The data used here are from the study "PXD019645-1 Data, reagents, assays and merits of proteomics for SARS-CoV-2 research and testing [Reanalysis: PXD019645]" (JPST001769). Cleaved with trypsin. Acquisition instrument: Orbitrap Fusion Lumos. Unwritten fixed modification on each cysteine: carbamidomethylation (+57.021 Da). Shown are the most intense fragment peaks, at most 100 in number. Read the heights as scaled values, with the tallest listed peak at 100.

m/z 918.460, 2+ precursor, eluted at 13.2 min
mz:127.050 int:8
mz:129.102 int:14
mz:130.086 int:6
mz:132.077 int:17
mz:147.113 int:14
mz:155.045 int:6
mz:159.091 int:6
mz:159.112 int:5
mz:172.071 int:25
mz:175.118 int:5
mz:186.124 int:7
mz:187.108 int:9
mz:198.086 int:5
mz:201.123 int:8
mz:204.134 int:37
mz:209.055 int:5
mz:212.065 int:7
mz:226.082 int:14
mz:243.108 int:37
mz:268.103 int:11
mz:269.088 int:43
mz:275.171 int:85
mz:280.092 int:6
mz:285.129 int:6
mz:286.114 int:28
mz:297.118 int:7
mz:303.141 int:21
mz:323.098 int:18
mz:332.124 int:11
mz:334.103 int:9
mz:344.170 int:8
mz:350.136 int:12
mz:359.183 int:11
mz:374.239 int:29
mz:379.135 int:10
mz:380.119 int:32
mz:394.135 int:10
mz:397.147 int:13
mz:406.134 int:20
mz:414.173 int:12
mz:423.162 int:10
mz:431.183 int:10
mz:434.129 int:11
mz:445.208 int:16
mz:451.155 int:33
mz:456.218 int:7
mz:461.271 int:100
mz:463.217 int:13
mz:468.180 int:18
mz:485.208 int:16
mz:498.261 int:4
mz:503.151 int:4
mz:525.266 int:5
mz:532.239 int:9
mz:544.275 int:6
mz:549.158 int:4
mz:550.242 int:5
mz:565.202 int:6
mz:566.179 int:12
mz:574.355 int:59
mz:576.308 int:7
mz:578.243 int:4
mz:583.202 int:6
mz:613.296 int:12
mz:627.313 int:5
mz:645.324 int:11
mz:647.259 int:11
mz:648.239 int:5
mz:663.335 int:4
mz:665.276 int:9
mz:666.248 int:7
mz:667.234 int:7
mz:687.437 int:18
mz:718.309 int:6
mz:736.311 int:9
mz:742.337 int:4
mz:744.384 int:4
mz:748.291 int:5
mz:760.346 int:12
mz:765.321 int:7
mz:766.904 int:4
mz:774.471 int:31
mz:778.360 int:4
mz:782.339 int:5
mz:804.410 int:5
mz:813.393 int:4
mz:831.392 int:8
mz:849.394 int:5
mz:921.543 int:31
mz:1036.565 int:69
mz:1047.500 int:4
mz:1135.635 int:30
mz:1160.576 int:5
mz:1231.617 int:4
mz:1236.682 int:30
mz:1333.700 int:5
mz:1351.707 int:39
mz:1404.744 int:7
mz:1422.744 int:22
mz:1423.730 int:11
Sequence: GNNQADTVDFSIISVAGK
P(correct): 0.99
Mods: none; Chemical formula: C78H126N22O29; Calculated mass: 1834.9061 Da; Explained intensity: 62%; Neutral mass: 1834.905 Da
Ion assignments:
  129.102 y1-H2O
  130.086 y1-NH3
  147.113 y1
  155.045 b2-NH3
  172.071 b2
  186.124 y2-H2O
  187.108 y2-NH3
  201.123 int TV
  204.134 y2
  243.108 int NQ
  268.103 b3-H2O
  269.088 b3-NH3
  275.171 y3
  286.114 b3
  332.124 int DFS-H2O
  350.136 int DFS
  374.239 y4
  397.147 b4-NH3
  414.173 b4
  461.271 y5
  463.217 int TVDF
  468.180 b5-NH3
  485.208 b5
  574.355 y6
  687.437 y7
  766.904 y15-H2O++
  774.471 y8
  782.339 b8-H2O
  921.543 y9
  1036.565 y10
  1135.635 y11
  1236.682 y12
  1333.700 y13-H2O
  1351.707 y13
  1404.744 y14-H2O
  1422.744 y14